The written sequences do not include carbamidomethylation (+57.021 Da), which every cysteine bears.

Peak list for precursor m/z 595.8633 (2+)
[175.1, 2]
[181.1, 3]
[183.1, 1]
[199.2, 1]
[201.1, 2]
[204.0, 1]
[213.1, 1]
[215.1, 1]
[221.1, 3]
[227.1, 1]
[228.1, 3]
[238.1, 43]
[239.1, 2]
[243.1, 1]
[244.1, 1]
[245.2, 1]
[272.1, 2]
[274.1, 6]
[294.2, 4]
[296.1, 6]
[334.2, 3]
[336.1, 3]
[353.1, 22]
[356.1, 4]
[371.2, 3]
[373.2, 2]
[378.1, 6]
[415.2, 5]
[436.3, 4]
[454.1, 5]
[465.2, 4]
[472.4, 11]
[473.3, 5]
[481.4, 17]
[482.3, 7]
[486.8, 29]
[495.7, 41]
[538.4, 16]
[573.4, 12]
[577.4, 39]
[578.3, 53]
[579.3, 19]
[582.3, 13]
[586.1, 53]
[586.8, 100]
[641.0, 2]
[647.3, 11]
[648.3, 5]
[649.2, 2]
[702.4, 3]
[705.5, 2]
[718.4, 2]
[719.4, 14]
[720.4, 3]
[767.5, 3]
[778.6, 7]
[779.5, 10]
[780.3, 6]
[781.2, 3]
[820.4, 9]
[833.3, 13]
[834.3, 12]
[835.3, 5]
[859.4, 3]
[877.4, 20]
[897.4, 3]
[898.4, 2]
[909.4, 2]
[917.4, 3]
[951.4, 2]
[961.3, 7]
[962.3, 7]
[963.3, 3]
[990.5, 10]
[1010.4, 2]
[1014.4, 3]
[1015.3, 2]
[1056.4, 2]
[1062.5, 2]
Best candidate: VTLGTQPTVLR(+6) (confident, 99%)
Precursor mass error: -0.5 ppm; From protein: DNA damage-binding protein 1 (DDB1, Q16531); Location: 629-639; Species: Homo sapiens; Measured neutral mass: 1189.712 Da; Order not fixed by the main ion series: V1-T2, Q6-V9
Marked peaks: 181.1: y(1), 294.2: y(2), 719.4: y(6), 820.4: y(7), 877.4: y(8), 990.5: y(9), 495.7: y(9)^2, 201.1: b(2), 371.2: b(4), 897.4: b(9), 1010.4: b(10), 573.4: y(5)-18, 702.4: y(6)-17, 859.4: y(8)-18, 486.8: y(9)-18^2, 183.1: b(2)-18, 353.1: b(4)-18, 454.1: b(5)-18, 582.3: b(6)-18, 586.8: p-18^2, 720.4: y(6)+i

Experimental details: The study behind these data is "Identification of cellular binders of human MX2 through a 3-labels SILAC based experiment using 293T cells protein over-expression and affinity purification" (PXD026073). The sample originates from Homo sapiens. Sample details: strain: 293T; material: cell lysate; extract: streptavidin affinity purification. Digestion enzyme: trypsin. Instrument for these spectra: LTQ Orbitrap Velos. Low-resolution MS/MS; allow 0.5 m/z on fragment masses.